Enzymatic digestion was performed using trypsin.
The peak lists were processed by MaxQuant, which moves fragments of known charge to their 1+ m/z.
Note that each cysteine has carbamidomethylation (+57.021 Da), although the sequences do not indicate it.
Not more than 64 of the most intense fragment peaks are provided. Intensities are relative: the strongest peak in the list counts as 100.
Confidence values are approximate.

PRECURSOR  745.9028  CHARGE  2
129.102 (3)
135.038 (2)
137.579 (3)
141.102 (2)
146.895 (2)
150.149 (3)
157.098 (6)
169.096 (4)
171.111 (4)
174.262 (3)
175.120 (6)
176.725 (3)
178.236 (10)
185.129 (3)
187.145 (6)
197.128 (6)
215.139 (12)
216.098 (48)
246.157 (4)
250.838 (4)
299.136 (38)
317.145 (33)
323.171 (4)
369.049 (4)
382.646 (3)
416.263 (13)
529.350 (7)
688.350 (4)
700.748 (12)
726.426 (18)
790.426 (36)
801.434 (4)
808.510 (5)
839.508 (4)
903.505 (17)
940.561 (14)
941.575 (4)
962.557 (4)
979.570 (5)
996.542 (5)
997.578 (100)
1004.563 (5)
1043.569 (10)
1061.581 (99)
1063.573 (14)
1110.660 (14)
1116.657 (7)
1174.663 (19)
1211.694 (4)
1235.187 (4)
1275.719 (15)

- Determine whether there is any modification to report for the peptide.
  Yes; oxidation on M9.

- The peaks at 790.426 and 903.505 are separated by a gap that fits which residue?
  A difference of 113.079 is observed; it matches leucine or isoleucine (L/I), residue mass 113.084.

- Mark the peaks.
  175.12,y1
246.16,y2
416.26,y4
529.35,y5
790.43,y7
903.51,y8
1004.56,y9
1061.58,y10
1174.66,y11
1275.72,y12
216.10,b2
317.15,b3
726.43,y7-CH4SO
839.51,y8-CH4SO
940.56,y9-CH4SO
997.58,y10-CH4SO
1043.57,y10-H2O
1110.66,y11-CH4SO
299.14,b3-H2O
171.11,int. LG
185.13,int. LA
187.15,int. TL-CO
197.13,int. TL-H2O
215.14,int. TL

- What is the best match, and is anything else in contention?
    TNTLGTINM[+15.9949]LGLAR, probability 0.99